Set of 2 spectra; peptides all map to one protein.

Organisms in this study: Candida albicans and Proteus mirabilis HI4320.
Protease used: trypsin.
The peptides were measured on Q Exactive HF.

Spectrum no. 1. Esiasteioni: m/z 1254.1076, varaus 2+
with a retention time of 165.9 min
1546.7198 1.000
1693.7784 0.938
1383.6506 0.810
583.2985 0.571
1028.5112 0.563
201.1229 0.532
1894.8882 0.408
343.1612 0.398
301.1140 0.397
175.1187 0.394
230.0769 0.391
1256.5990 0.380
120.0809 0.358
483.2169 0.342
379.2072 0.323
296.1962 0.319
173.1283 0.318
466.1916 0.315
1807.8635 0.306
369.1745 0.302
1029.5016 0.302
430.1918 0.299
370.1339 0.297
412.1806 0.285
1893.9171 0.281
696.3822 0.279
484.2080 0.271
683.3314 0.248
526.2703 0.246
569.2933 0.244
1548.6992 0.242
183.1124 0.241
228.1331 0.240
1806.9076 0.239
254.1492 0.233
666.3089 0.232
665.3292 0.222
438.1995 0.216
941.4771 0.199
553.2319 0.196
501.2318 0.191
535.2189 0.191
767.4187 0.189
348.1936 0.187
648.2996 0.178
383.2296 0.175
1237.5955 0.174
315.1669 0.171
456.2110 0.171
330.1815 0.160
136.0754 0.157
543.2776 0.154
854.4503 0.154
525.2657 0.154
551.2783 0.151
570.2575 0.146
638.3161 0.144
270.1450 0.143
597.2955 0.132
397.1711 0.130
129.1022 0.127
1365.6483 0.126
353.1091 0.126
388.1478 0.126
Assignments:
175.1187,y1 +R
379.2072,y3 +GF
526.2703,y4 +F
583.2985,y5 +G
696.3822,y6 +L
767.4187,y7 +A
854.4503,y8 +S
941.4771,y9 +S
1028.5112,y10 +S
1383.6506,y13 +EPE
1546.7198,y14 +Y
1693.7784,y15 +F
1893.9171,y17 +SL
201.1229,b2 +LS
543.2776,b5 +LND
1237.5955,y12-NH3
1365.6483,y13-H2O
183.1124,b2-H2O
296.1962,b3-H2O
525.2657,b5-H2O
597.2955,b6-NH3
683.3314,b7-H2O
1548.6992,b14-H2O
173.1283,a2
228.1331,int. LN
230.0769,int. ND
301.1140,int. NDA
315.1669,int. SLN
330.1815,int. SLF-H2O
343.1612,int. LND
348.1936,int. SLF
388.1478,int. NDAS
430.1918,int. SLND
120.0809,imm. F
136.0754,imm. Y
Sequence: LSLNDASLFYEPESSSALGFGFR
Estimated confidence: almost certain, 99%
Alternatives: nothing close

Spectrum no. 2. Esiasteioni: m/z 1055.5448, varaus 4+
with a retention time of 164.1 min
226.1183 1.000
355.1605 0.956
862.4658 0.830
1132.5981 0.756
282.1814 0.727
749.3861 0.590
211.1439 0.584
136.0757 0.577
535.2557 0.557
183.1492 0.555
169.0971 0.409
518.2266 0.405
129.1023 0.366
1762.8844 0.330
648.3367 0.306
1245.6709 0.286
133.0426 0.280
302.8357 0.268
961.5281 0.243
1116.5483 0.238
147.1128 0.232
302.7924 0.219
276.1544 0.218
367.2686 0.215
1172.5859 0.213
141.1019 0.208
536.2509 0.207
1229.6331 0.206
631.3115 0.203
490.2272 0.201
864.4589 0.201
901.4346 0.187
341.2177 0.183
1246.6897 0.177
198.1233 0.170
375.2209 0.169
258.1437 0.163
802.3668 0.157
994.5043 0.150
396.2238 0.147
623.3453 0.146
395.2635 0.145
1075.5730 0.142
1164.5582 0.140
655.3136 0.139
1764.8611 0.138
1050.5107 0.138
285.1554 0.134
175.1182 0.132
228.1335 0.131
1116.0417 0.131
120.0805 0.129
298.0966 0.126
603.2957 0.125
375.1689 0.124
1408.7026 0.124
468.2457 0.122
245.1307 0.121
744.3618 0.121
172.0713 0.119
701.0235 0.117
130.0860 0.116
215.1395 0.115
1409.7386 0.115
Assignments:
147.1128,y1 +K
276.1544,y2 +E
375.2209,y3 +V
535.2557,y4 +C(+57.02)
648.3367,y5 +L
749.3861,y6 +T
862.4658,y7 +I
961.5281,y8 +V
1075.5730,y9 +N
1132.5981,y10 +G
1245.6709,y11 +L
1762.8844,y15
211.1439,b2 +LP
282.1814,b3 +A
395.2635,b4 +L
623.3453,b6 +NN
994.5043,b9 +IEE
1050.5107,b18++
1116.0417,b19++ +M
744.3618,b19+++
1172.5859,b20++ +L
129.1023,y1-H2O
130.0860,y1-NH3
258.1437,y2-H2O
518.2266,y4-NH3
631.3115,y5-NH3
1246.6897,b11-NH3
183.1492,a2
367.2686,a4
141.1019,int. PA-CO
169.0971,int. PA
172.0713,int. GN
198.1233,int. PQ-CO
215.1395,int. IT
226.1183,int. PQ
228.1335,int. LN
245.1307,int. ML
285.1554,int. LGN
298.0966,int. C(+57.02)H
355.1605,int. PQE
375.1689,int. TLC(+57.02)
396.2238,int. PALN
468.2457,int. LPQE
133.0426,imm. C(cam)
136.0757,imm. Y
1116.5483,b19++ 13C
Sequence: LPALNNIEEIREPIAEC(+57.02)HMLLPQEYLGNVITLC(+57.02)VEK
Estimated confidence: almost certain, 99%
Alternatives: nothing close

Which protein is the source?
Elongation factor 4 (lepA, B4F049, Proteus mirabilis).

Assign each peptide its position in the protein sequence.
LSLNDASLFYEPESSSALGFGFR (317-339), LPALNNIEEIREPIAECHMLLPQEYLGNVITLCVEK (390-425).

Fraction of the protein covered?
59 of 598 residues covered (10%).